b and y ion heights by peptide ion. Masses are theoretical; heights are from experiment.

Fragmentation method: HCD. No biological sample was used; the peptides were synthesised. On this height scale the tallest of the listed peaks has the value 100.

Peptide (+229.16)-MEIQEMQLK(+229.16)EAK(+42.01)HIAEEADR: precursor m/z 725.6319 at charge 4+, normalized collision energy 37
690.305 [100] = y6
860.439 [63] = b5
803.389 [55] = y7
980.536 [51] = b12++
175.119 [43] = y1
895.483 [31] = b11++
490.253 [29] = b2
940.448 [28] = y8
603.337 [26] = b3
795.443 [25] = b9++
859.965 [25] = b10++
731.396 [19] = b4
699.713 [18] = b13+++
470.728 [16] = y8++
619.268 [15] = y5
361.183 [13] = y3
834.449 [12] = y12++
955.021 [10] = y14++
1110.554 [8] = y9
890.991 [7] = y13++
1119.538 [7] = b7
761.086 [6] = b15+++
991.479 [6] = b6
591.299 [5] = y10++
737.407 [5] = b14+++

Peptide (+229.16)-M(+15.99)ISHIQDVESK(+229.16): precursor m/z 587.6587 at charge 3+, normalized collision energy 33
592.350 [100] = y3
357.694 [87] = b4++
463.308 [84] = y2
535.779 [68] = b7++
806.446 [62] = y5
691.419 [46] = y4
714.381 [43] = b4
934.504 [40] = y6
478.265 [30] = b6++
376.276 [28] = y1
577.322 [25] = b3
414.236 [22] = b5++
585.313 [10] = b8++
827.465 [9] = b5
490.290 [8] = b2
467.756 [6] = y6++
377.206 [5] = b1
649.834 [4] = b9++
524.298 [3] = y7++
592.827 [3] = y8++
1047.588 [3] = y7
636.343 [2] = y9++
346.213 [1] = y4++

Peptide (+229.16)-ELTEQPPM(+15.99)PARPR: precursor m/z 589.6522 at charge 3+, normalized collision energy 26
830.446 [100] = b5
469.255 [69] = y8++
702.387 [58] = b4
533.285 [41] = y9++
596.363 [23] = y5
840.451 [20] = y7
748.392 [17] = b11++
298.685 [15] = y5++
573.345 [10] = b3
272.172 [9] = y2
704.872 [9] = y12++
359.213 [8] = b1
175.119 [7] = y1
743.398 [5] = y6
937.504 [5] = y8
420.729 [4] = y7++
1171.587 [4] = b8
796.919 [3] = b12++

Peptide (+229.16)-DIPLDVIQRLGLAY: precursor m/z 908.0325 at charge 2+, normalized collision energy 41
345.197 [100] = b1
458.281 [23] = b2
783.445 [18] = b5
1032.620 [12] = y9
1357.784 [8] = y12
882.513 [7] = b6
555.334 [3] = b3
995.597 [3] = b7
182.081 [2] = y1
253.118 [2] = y2
640.382 [2] = b9++
668.418 [2] = b4
692.409 [2] = y6
820.468 [2] = y7
933.552 [2] = y8
1147.647 [2] = y10
1470.868 [2] = y13
1260.731 [1] = y11

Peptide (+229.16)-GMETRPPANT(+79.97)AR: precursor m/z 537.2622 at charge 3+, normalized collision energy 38
175.119 [100] = y1
547.275 [81] = b3
402.715 [80] = b5++
246.156 [65] = y2
592.308 [46] = b9++
418.232 [17] = b2
535.287 [16] = b8++
648.322 [14] = b4
287.192 [8] = b1
451.242 [7] = b6++